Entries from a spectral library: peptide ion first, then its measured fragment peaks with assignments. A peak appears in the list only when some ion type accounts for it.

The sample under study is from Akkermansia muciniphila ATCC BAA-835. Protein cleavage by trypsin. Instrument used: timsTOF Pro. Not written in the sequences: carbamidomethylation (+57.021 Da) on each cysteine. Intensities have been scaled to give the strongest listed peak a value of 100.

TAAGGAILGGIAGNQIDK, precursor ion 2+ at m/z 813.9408
257.124 4 internal AAGG
340.161 10 b5-H2O
358.170 8 b5
375.223 8 y3
401.212 21 a6
411.198 50 b6-H2O
429.209 74 b6
503.279 9 y4
514.299 9 a7
524.281 34 b7-H2O
542.290 65 b7
617.325 10 y5
637.364 26 b8-H2O
655.373 30 b8
674.344 45 y6
692.371 12 y15²⁺
712.397 14 b9
745.384 45 y7
769.421 11 b10
858.468 10 y8
882.504 6 b11
915.489 31 y9
955.471 4 y10-NH3
972.507 100 y10
1085.590 56 y11
1198.670 5 y12
1626.876 41 parent
P(correct): 99%